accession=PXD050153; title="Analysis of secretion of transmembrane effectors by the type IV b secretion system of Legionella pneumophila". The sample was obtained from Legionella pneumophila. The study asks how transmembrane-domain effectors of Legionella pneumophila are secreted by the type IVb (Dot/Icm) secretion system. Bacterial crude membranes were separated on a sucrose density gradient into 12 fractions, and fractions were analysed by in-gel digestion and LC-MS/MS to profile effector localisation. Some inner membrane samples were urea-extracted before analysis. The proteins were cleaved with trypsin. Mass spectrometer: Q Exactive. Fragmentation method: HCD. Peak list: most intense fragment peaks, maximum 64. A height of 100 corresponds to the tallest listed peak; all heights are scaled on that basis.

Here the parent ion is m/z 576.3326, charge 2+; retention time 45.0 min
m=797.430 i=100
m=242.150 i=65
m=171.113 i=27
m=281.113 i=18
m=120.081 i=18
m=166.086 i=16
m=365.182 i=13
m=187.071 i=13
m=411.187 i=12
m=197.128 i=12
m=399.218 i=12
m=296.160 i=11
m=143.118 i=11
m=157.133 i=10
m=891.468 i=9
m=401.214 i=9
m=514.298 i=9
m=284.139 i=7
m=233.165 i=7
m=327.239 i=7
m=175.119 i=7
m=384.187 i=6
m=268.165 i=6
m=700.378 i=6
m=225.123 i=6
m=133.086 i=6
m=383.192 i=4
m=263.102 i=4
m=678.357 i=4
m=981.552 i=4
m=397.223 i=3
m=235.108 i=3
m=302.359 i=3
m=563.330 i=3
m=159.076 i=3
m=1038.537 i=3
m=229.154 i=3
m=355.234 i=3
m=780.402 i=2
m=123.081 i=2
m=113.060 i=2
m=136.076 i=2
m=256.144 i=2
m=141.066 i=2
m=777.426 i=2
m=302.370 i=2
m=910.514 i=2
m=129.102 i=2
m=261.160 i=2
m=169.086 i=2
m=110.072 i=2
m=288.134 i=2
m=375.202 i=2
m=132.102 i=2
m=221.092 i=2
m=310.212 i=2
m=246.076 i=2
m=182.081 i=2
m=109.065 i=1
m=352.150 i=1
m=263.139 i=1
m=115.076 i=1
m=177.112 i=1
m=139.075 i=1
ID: GLALPWLPER (confidence 50%); GLAIPWLPER (confidence 50%)
The sequence fits with Ile and with Leu.
Observed mass: 1150.651 Da
Fragment ions (best match): {"175.12": "y1", "401.21": "y3", "514.30": "y4", "700.38": "y5", "797.43": "y6", "399.22": "y6(2+)", "910.51": "y7", "981.55": "y8", "171.11": "b2", "242.15": "b3", "355.23": "b4", "384.19": "y3-NH3", "780.40": "y6-NH3", "143.12": "a2", "327.24": "a4", "256.14": "internal-PW-CO", "284.14": "internal-PW", "397.22": "internal-LPW"}